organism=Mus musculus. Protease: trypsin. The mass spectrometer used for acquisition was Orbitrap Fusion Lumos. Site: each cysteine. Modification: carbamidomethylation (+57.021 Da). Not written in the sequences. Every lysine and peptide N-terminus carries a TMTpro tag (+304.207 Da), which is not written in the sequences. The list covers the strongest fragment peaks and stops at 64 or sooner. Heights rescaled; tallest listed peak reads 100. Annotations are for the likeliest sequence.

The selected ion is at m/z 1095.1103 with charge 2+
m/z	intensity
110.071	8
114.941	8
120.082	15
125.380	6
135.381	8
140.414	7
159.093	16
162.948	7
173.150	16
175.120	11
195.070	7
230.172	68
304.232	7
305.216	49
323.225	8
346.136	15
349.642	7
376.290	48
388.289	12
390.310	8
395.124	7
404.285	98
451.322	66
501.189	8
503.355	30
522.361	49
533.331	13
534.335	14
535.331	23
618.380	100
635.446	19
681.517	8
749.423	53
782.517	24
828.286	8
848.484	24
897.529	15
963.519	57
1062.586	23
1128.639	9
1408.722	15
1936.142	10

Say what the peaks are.
451.322 → y1+ +K
522.361 → y2+ +A
635.446 → y3+ +L
782.517 → y4+ +F
404.285 → b1+ +V
503.355 → b2+ +V
618.380 → b3+ +D
749.423 → b4+ +M
848.484 → b5+ +V
963.519 → b6+ +D
1062.586 → b7+ +V
376.290 → a1+
120.082 → Imm-F
305.216 → tag ion

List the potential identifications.
VVDMVDVTEDFLAK, firm